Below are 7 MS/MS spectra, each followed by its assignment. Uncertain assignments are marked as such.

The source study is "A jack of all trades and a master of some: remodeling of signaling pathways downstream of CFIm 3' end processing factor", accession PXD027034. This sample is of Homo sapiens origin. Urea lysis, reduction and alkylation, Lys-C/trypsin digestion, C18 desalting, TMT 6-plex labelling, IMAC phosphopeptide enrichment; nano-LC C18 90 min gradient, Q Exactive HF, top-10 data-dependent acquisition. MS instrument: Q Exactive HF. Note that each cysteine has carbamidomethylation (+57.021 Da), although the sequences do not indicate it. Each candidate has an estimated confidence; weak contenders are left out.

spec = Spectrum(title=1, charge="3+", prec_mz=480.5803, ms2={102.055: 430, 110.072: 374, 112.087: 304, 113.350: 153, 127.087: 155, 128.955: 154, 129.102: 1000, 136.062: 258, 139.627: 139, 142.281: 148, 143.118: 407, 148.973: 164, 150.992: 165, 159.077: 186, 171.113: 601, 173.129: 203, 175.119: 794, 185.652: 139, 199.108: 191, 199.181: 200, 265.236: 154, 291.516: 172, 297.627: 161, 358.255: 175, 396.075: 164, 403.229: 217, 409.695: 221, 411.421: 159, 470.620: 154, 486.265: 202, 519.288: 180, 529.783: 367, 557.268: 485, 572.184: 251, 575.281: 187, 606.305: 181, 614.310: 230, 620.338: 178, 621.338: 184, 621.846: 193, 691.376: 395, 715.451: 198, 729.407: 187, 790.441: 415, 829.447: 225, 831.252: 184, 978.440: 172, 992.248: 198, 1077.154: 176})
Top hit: VALSAATQKS[Phospho]LDR (about even, 60%); alternatively VALSAAT[Phospho]QKSLDR (less likely, 35%)
Protein match: Centriolar coiled-coil protein of 110 kDa (CCP110, O43303)
Observed mass: 1438.719 Da
Fragment assignments for the leading candidate: immonium R-NH3 (112.09); a2+ (143.12); b2+ (171.11); y1+ (175.12); y3+ (403.23); y9-H3PO4++ (486.27); y10-H3PO4++ (529.78); y12-H3PO4++ (621.85); y7-H3PO4+ (829.45)

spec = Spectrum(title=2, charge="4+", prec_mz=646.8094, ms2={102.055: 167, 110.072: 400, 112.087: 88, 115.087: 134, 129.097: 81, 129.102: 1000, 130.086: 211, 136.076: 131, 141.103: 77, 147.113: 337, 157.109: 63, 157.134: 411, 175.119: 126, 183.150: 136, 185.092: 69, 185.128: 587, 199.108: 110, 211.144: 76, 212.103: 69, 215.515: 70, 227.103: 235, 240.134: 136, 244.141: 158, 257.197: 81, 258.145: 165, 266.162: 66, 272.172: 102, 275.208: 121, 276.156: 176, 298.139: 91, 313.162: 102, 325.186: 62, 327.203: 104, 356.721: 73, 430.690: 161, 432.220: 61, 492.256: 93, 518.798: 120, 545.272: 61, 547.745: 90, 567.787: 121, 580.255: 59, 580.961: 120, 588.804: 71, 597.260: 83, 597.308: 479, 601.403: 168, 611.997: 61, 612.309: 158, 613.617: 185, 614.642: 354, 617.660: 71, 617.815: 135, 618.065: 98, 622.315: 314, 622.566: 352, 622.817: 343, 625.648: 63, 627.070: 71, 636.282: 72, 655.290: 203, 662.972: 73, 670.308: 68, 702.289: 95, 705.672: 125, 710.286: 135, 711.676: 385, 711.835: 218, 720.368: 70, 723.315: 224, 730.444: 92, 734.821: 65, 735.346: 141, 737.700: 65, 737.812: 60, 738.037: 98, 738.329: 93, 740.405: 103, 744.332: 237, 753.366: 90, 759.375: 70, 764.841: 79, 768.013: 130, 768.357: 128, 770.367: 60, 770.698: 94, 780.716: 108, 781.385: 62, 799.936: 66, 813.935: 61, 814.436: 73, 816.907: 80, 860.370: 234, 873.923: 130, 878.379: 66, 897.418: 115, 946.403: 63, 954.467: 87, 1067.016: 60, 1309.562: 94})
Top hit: RSS[Phospho]LGEKGGPILGASPHHSSSGEEK (highly likely, 85%); alternatively RS[Phospho]SLGEKGGPILGASPHHSSSGEEK (less likely, 10%)
Elemental formula: C104H171N34O41P
Mass error: +0.2 ppm
Share of listed intensity explained: 44%
Bond coverage: 12 of 24
Protein match: Rab11 family-interacting protein 5 (RAB11FIP5, Q9BXF6)
Observed mass: 2583.208 Da
Fragment assignments for the leading candidate: immonium E (102.06); immonium H (110.07); immonium R-NH3 (112.09); y1-H2O+ (129.10); y1-NH3+ (130.09); y1+ (147.11); int. GGP (212.10); b2+ (244.14); y2-H2O+ (258.15); y2+ (276.16); b3-H3PO4+ (313.16); int. GGPI (325.19); y8++ (430.69); y10++ (547.75); b6-H3PO4+ (612.31); precursor-H3PO4++++ (622.32); precursor-H3PO4++++ isotope (622.57); precursor-H3PO4++++ 2nd isotope (622.82); y19+++ (625.65); y6+ (636.28); y13++ (655.29); b6+ (710.29); y14++ (711.84); y7+ (723.32); b7-H3PO4+ (740.41); y15-H2O++ (759.38); b23+++ (770.37); b23+++ isotope (770.70); b17-H3PO4++ (813.94); b17-H3PO4++ isotope (814.44); y16++ (816.91); y8+ (860.37); y18++ (873.92); b8-NH3+ (878.38); y13+ (1309.56)

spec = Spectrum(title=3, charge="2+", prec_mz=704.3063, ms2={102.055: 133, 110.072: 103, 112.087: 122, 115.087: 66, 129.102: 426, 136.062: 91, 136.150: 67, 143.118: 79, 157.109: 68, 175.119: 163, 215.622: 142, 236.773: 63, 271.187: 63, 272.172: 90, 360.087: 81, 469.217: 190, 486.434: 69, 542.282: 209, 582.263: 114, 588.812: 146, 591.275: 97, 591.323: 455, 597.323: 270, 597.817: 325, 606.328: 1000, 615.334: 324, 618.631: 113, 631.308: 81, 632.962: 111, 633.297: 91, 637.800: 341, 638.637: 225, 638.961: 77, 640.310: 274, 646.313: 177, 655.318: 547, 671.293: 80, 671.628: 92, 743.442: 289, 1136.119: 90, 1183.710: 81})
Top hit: no peptide assigned
Observed mass: 1406.598 Da

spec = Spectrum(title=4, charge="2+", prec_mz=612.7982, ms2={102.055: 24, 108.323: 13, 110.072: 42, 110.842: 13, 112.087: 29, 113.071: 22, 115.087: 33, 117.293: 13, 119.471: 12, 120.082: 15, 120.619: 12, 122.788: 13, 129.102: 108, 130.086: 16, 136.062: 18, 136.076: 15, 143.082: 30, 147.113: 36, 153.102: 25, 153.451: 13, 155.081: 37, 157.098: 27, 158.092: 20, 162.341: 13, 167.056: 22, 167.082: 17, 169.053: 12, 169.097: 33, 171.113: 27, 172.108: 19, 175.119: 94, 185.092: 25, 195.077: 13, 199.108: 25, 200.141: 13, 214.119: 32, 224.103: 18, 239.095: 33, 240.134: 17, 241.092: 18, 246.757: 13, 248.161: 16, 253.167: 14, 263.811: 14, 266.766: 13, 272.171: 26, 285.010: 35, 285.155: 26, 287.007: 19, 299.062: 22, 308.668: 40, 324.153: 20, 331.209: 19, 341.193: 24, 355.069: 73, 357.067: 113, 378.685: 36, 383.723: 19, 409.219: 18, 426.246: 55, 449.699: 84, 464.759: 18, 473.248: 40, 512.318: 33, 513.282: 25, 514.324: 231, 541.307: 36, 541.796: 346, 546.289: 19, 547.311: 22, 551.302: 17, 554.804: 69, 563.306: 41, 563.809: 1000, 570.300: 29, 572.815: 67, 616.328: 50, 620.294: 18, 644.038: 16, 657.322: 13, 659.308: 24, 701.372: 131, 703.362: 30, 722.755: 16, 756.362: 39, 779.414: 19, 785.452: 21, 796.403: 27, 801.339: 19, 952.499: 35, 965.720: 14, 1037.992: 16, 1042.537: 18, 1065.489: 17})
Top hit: not identified
Observed mass: 1223.582 Da

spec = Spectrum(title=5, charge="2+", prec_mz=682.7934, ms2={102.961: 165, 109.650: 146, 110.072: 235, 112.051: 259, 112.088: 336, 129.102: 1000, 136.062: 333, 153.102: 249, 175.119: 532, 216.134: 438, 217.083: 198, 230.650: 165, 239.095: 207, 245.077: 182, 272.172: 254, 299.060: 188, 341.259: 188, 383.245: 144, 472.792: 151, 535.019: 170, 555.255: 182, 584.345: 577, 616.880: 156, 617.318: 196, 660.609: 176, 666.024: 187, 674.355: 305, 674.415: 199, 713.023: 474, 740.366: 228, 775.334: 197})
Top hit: no peptide assigned
Observed mass: 1363.572 Da

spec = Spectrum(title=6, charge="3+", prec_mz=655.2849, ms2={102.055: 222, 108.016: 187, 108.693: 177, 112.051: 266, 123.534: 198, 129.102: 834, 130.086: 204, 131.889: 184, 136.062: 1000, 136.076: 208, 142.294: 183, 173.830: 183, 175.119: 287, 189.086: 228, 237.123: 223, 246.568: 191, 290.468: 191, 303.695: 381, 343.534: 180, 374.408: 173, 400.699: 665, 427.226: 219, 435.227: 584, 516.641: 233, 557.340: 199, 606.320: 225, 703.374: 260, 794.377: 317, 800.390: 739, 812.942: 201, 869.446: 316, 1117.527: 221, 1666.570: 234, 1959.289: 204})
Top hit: none found
Observed mass: 1962.833 Da

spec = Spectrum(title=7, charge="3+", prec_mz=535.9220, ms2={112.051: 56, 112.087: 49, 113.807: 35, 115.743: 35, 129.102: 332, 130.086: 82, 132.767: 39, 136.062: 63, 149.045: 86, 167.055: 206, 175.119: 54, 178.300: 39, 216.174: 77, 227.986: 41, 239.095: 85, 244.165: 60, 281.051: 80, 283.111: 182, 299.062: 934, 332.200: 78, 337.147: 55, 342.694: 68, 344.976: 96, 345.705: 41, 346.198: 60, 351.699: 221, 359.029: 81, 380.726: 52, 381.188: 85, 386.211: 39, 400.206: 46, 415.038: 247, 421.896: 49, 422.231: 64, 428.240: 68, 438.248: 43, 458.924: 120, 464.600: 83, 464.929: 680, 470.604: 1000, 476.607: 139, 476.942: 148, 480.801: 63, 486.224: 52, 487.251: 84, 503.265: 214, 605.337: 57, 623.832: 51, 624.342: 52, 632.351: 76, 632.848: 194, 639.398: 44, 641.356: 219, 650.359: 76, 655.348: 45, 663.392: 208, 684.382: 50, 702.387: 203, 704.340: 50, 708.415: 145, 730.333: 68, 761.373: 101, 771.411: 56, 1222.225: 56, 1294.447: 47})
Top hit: unassigned
Observed mass: 1604.744 Da